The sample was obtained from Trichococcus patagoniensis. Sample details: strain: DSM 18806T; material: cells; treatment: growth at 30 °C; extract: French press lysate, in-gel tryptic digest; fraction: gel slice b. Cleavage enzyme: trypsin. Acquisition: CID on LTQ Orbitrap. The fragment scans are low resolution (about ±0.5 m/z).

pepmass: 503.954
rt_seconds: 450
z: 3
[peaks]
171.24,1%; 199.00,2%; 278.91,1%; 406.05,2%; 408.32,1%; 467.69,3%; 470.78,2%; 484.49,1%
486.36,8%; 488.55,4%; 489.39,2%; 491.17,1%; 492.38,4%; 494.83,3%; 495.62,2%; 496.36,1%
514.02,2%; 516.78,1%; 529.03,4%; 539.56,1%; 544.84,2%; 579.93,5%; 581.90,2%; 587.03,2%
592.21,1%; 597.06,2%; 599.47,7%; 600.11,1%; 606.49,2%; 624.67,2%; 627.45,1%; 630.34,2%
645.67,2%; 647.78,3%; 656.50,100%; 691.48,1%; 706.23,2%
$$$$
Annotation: 656.50 y11++
Suggested sequence: VVERGDHETLVKK (likely, 75%) or something else (unlikely, 25%)
Observed mass: 1508.840 Da